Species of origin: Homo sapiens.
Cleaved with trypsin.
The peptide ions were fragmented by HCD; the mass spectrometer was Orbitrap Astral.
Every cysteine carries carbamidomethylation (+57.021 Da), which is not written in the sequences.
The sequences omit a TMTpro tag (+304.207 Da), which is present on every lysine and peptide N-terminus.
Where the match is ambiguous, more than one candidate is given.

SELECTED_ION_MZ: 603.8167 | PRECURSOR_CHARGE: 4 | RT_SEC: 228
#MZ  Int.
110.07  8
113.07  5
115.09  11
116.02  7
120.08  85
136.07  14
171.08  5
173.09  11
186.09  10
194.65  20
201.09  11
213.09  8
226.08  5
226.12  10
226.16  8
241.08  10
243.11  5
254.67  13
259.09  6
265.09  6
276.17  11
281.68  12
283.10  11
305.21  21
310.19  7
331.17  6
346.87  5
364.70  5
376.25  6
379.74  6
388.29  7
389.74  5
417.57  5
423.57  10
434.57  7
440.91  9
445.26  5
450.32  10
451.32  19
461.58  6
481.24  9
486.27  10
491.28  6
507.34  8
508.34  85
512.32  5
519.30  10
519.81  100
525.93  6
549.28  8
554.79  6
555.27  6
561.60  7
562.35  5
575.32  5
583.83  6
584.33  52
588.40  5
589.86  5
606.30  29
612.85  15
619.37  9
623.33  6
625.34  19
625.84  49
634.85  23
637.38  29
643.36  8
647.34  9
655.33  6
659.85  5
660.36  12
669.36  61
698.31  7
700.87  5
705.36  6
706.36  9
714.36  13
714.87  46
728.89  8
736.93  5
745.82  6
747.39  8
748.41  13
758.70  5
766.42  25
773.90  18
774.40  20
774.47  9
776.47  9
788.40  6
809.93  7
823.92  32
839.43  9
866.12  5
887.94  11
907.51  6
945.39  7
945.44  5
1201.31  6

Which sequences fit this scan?
ADDKETCFAEEGK
How sure: 0.99

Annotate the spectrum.
120.08: F immonium
173.09: int. AE-CO
201.09: int. AE
226.16: y1 2+
241.08: int. EE-H2O
254.67: y2 2+
259.09: int. EE
305.21: intact tag
310.19: y3-H2O 2+
376.25: b1
451.32: y1
491.28: b2
508.34: y2
519.81: b4 2+
562.35: int. KE
575.32: b5-H2O 2+
584.33: b5 2+
606.30: b3
619.37: y3-H2O
625.84: b6-H2O 2+
634.85: b6 2+
637.38: y3
714.87: b7 2+
748.41: y4-H2O
766.42: y4
788.40: b8 2+
823.92: b9 2+

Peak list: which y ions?
y1, y2, y3 and y4.

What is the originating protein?
Albumin (ALB, P02768), residues 585 to 597.

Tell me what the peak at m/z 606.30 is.
Assignment for m/z 606.30: b3, i.e. the first 3 residues (ADD), charge 1+.